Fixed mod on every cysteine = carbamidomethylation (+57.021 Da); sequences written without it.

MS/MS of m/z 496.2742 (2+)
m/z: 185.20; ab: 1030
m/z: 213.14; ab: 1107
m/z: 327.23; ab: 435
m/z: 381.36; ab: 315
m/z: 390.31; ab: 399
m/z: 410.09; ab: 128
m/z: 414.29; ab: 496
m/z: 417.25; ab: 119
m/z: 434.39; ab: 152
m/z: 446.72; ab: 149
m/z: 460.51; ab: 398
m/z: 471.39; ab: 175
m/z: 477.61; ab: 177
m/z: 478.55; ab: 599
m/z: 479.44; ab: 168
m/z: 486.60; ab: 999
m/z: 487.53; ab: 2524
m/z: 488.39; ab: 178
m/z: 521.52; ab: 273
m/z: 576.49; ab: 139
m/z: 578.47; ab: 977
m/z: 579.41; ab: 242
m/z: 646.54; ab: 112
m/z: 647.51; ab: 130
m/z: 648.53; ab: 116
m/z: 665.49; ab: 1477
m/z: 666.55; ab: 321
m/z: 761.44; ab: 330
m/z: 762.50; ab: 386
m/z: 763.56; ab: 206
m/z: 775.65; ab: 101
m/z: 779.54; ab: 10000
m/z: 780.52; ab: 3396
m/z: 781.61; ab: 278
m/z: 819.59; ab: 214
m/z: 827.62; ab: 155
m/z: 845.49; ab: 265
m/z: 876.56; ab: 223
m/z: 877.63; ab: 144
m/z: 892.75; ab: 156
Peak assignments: 521.52 [y5]; 578.47 [y6]; 665.49 [y7]; 779.54 [y8]; 390.31 [y8++]; 213.14 [b2]; 327.23 [b3]; 414.29 [b4]; 845.49 [b9]; 761.44 [y8-H2O]; 762.50 [y8-NH3]; 381.36 [y8-H2O++]; 185.20 [a2]; 487.53 [p-H2O++]; 579.41 [y6 isotope]; 666.55 [y7 isotope]; 763.56 [y8-NH3 isotope]; 780.52 [y8 isotope]
Sequence: VINSGSSSIK (firm)
Mods: none
Monoisotopic mass: 990.5346 Da
Precursor mass error: -0.7 ppm
Explained intensity: 83%
Backbone bonds with an ion: 5 of 9
Source protein: Acetate kinase (ackA, Q6MTX5)
Position in protein: 4-13
Measured neutral mass: 990.534 Da
Order not fixed by the main ion series: V1-I2, S6-I9

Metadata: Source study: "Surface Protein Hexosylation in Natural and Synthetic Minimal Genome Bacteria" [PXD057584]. Organisms in this study: Mycoplasmoides genitalium G37 and Mycoplasma mycoides subsp. capri str. GM12. Recorded for this sample: strain: JCVI-Syn3A; material: membrane-enriched cell fraction; genotype: synthetic minimal genome; medium: SP4 medium with 3 mg/mL maltose; time: stationary phase; extract: trypsin/Lys-C digest, C18 cleanup. For digestion, trypsin was used. Instrument | LTQ Orbitrap Velos Pro. Low-resolution MS/MS; allow 0.5 m/z on fragment masses.